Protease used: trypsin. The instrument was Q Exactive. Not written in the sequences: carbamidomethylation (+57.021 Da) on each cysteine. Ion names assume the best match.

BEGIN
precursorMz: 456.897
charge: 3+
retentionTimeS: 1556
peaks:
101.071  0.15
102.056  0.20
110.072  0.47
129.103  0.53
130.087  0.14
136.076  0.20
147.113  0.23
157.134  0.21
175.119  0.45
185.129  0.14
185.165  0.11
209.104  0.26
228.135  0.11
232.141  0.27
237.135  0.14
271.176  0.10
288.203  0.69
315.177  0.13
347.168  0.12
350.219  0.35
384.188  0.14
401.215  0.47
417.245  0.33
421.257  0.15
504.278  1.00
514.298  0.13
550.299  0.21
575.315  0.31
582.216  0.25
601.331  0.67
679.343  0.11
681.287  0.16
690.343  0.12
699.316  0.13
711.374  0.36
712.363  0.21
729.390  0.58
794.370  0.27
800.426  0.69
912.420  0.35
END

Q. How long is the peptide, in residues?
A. 12 residues long.

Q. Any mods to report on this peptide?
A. Negative.

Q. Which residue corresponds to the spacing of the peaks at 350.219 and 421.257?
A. Between the peaks lies a gap of 71.038, matching alanine (A), for which the residue mass is 71.037.

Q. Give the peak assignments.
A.
ion	m/z
y_1 +R	175.12
y_2 +I	288.20
y_3 +E	417.25
y_4 +S	504.28
y_5 +A	575.32
y_6 +D	690.34
b_3 +IVH	350.22
b_4 +A	421.26
b_5 +E	550.30
b_6 +E	679.34
b_7 +D	794.37
y_2-NH3	271.18
a_2	185.17
internal-HA	209.10
internal-VH	237.14
immonium E	102.06
immonium H	110.07

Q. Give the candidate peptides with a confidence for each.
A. IVHAEEDASEIR, probability 99%

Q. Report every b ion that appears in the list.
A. b3, b4, b5, b6 and b7.

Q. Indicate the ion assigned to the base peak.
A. m/z 504.278 is labelled y_4, which refers to the last 4 residues (SEIR), charge 1+.

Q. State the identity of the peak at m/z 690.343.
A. m/z 690.343: y_6, the last 6 residues (DASEIR), charge 1+.

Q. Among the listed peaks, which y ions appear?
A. y1, y2, y3, y4, y5 and y6.